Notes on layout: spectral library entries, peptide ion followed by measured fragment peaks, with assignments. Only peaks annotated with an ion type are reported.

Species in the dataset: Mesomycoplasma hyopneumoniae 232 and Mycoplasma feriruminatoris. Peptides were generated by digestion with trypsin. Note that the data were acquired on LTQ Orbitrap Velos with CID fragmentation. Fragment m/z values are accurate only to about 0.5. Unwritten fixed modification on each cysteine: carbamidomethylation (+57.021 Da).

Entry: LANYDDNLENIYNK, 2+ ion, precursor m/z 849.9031
261.09/134 "y2";
424.18/782 "y3";
434.33/154 "a4";
537.33/259 "y4";
651.35/811 "y5";
652.44/167 "y5 iso1";
757.75/229 "y12(2+)";
780.35/958 "y6";
781.42/175 "y6 iso1";
893.52/409 "y7";
902.46/243 "b8-NH3";
1007.53/444 "y8";
1008.50/175 "y8 iso1";
1031.49/168 "b9-NH3";
1048.52/150 "b9";
1122.57/572 "y9";
1123.56/152 "y9 iso1";
1145.57/131 "b10-NH3";
1162.48/139 "b10";
1237.58/999 "y10";
1238.52/356 "y10 iso1";
1275.68/487 "b11";
1276.67/149 "b11 iso1";
1400.62/306 "y11";
1401.70/148 "y11 iso1";
1514.74/148 "y12"
Confidence in the match: 0.99

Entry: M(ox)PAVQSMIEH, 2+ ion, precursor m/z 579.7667
245.04/346 "b2";
316.17/238 "b3";
398.21/264 "y3";
415.19/333 "b4";
506.15/333 "y9(2+)";
616.27/999 "y5";
617.28/316 "y5 iso1";
726.33/215 "y6-H2O";
727.38/667 "y6-NH3";
728.31/222 "y6-NH3 iso1";
744.28/889 "y6";
745.39/299 "y6 iso1";
843.37/865 "y7";
844.37/411 "y7 iso1";
914.42/609 "y8";
915.41/249 "y8 iso1";
1003.41/349 "b9"
Confidence in the match: 0.95